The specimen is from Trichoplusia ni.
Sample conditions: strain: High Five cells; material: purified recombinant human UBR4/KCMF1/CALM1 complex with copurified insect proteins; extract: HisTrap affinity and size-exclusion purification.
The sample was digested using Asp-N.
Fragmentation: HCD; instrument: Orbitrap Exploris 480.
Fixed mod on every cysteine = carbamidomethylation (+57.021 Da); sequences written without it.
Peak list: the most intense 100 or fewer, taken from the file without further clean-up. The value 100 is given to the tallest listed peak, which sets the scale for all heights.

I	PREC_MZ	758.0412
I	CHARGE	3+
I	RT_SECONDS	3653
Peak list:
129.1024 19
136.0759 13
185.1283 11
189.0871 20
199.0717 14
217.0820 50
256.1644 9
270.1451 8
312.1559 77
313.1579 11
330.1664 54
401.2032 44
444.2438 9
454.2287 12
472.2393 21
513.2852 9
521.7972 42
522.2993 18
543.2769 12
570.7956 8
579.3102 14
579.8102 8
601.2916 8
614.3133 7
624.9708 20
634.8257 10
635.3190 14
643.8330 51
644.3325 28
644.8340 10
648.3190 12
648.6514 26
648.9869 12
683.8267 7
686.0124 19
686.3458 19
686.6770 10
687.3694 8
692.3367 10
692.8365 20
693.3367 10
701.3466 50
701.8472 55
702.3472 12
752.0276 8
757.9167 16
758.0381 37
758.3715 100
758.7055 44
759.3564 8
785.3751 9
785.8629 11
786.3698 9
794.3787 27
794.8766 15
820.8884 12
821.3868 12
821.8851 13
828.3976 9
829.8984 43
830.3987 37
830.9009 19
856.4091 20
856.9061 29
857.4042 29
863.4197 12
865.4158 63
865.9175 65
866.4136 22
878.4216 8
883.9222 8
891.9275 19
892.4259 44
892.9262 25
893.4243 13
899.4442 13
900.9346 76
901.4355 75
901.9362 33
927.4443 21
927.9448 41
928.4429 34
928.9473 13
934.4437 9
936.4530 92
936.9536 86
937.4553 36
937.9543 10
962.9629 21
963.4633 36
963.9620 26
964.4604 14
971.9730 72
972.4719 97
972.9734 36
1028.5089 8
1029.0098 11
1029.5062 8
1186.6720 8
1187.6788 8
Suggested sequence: DTLAAAAAADDEDLERARNARG
Estimated confidence: strong, 90%
Next best: none
Mods: none
Chemical formula: C90H150N32O37
Precursor mass error: +7.8 ppm
Explained intensity: 87%
Bond coverage: 11 of 21
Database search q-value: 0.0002
From protein: GDNF-inducible zinc finger protein 1-like (LOC113495557, A0A7E5VP96)
Position in protein: 129-150
Protein's organism: Trichoplusia ni
Neutral mass: 2271.102 Da
What each peak is: 185.1283 -> int(LA), 189.0871 -> a2, 199.0717 -> b2-H2O, 217.0820 -> b2, 256.1644 -> int(LAA), 312.1559 -> b3-H2O, 313.1579 -> b3-H2O M+1, 330.1664 -> b3, 401.2032 -> b4, 444.2438 -> a5, 454.2287 -> b5-H2O, 472.2393 -> b5, 513.2852 -> y9-NH3(2+), 521.7972 -> y9(2+), 522.2993 -> y9(2+) M+1, 543.2769 -> b6, 570.7956 -> y10-NH3(2+), 579.3102 -> y10(2+), 579.8102 -> y10(2+) M+1, 614.3133 -> b7, 634.8257 -> y11-H2O(2+), 635.3190 -> y11-NH3(2+), 643.8330 -> y11(2+), 644.3325 -> y11(2+) M+1, 644.8340 -> y11(2+) M+2, 648.3190 -> y19(3+), 648.6514 -> y19(3+) M+1, 648.9869 -> y19(3+) M+2, 686.0124 -> y20(3+), 686.3458 -> y20(3+) M+1, 686.6770 -> y20(3+) M+2, 692.3367 -> y12-H2O(2+), 692.8365 -> y12-NH3(2+), 693.3367 -> y12-NH3(2+) M+1, 701.3466 -> y12(2+), 701.8472 -> y12(2+) M+1, 702.3472 -> y12(2+) M+2, 752.0276 -> p-H2O(3+), 758.0381 -> p(3+), 785.3751 -> y14-H2O(2+), 785.8629 -> y14-NH3(2+), 786.3698 -> y14-NH3(2+) M+1, 794.3787 -> y14(2+), 794.8766 -> y14(2+) M+1, 820.8884 -> y15-H2O(2+), 821.3868 -> y15-H2O(2+) M+1, 821.8851 -> y15-H2O(2+) M+2, 829.8984 -> y15(2+), 830.3987 -> y15(2+) M+1, 830.9009 -> y15(2+) M+2, 856.4091 -> y16-H2O(2+), 856.9061 -> y16-NH3(2+), 857.4042 -> y16-NH3(2+) M+1, 865.4158 -> y16(2+), 865.9175 -> y16(2+) M+1, 866.4136 -> y16(2+) M+2, 891.9275 -> y17-H2O(2+), 892.4259 -> y17-NH3(2+), 892.9262 -> y17-NH3(2+) M+1, 893.4243 -> y17-NH3(2+) M+2, 900.9346 -> y17(2+), 901.4355 -> y17(2+) M+1, 901.9362 -> y17(2+) M+2, 927.4443 -> y18-H2O(2+), 927.9448 -> y18-NH3(2+), 928.4429 -> y18-NH3(2+) M+1, 928.9473 -> y18-NH3(2+) M+2, 936.4530 -> y18(2+), 936.9536 -> y18(2+) M+1, 937.4553 -> y18(2+) M+2, 937.9543 -> y18(2+) M+3, 962.9629 -> y19-H2O(2+), 963.4633 -> y19-NH3(2+), 963.9620 -> y19-NH3(2+) M+1, 964.4604 -> y19-NH3(2+) M+2, 971.9730 -> y19(2+), 972.4719 -> y19(2+) M+1, 972.9734 -> y19(2+) M+2, 1028.5089 -> y20(2+), 1029.0098 -> y20(2+) M+1, 1029.5062 -> y20(2+) M+2